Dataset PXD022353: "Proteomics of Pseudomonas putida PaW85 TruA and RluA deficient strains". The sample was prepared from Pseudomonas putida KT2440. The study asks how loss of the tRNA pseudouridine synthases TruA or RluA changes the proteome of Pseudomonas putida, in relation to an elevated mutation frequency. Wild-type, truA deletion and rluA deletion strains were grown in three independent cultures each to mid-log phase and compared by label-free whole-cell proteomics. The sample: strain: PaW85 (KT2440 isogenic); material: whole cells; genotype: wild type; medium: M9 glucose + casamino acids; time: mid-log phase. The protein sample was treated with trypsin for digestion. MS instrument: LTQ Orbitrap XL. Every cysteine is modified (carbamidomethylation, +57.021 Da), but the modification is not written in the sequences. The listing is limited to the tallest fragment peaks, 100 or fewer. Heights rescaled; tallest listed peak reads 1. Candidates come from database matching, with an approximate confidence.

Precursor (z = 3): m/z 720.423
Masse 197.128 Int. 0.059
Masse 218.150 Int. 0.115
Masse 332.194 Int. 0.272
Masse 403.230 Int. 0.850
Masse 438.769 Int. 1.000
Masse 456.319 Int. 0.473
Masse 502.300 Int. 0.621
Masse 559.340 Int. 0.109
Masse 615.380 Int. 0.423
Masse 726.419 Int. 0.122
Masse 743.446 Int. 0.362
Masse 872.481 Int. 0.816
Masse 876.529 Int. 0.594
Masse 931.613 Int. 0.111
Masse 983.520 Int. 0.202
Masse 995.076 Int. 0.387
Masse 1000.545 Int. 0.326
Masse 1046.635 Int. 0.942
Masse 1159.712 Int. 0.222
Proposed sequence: GLPLRLPLADLQEQLVANAK (confidence 99%)
Calculated monoisotopic mass: 2158.2474 Da | Bond coverage: 11 of 19 | Measured neutral mass: 2158.247 Da | Order not shown by the fragments: G1-L2, P3-A9, A19-K20
Annotated peaks: y2 218.150; y3 332.194; y4 403.230; y5 502.300; y6 615.380; y7 743.446; y8 872.481; y9 1000.545; y18 2+ 995.076; b9 931.613; b10 1046.635; b11 1159.712; y7-NH3 726.419; y9-NH3 983.520